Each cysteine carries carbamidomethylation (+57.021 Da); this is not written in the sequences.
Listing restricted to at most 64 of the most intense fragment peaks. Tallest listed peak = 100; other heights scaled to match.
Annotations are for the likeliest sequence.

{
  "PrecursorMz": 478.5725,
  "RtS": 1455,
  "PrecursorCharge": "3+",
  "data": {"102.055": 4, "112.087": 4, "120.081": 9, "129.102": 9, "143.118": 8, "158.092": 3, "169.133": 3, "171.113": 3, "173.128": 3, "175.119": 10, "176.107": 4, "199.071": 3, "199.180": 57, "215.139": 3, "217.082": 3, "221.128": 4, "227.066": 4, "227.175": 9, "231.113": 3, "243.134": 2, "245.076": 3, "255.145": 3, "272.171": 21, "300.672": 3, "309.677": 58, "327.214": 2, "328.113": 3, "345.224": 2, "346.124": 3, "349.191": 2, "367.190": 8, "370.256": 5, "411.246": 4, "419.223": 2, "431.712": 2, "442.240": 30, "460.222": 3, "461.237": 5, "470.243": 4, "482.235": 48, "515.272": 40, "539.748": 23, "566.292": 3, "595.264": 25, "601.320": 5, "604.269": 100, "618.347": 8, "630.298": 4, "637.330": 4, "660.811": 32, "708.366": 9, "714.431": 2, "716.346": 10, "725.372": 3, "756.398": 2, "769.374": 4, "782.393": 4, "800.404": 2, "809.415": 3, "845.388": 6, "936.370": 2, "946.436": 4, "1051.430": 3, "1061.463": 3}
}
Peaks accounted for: 175.119 y1+; 272.171 y2+; 618.347 y4+; 309.677 y4++; 367.190 y5++; 431.712 y6++; 482.235 y7++; 539.748 y8++; 604.269 y9++; 660.811 y10++; 227.175 b2+; 630.298 b10++; 158.092 y1-NH3+; 255.145 y2-NH3+; 411.246 y3-NH3+; 601.320 y4-NH3+; 716.346 y5-NH3+; 845.388 y6-NH3+; 946.436 y7-NH3+; 1061.463 y8-NH3+; 595.264 y9-H2O++; 199.180 a2+; 199.071 int DT-H2O; 215.139 int IE-CO; 217.082 int DT; 227.066 int ED-H2O; 243.134 int IE; 245.076 int ED; 328.113 int EDT-H2O; 346.124 int EDT; 102.055 Imm-E; 112.087 Imm-R-NH3
Assignment: LIEDTEDW[Trp->Kynurenin]RPR
Confidence: fairly confident
Modifications: oxidation to kynurenine on W8; Theoretical neutral mass: 1432.6947 Da; Protein: PDZ and LIM domain protein 5 (PDLIM5, Q96HC4); Measured neutral mass: 1432.696 Da; Residues the ladder does not order: W8-R9

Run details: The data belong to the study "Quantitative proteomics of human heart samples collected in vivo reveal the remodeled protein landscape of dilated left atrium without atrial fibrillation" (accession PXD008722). Biological source: Homo sapiens. Sample details: material: right atrium biopsy; clinical group: mitral valve regurgitation; fraction: 2. Digested with trypsin. How were the spectra acquired? On Q Exactive, using HCD.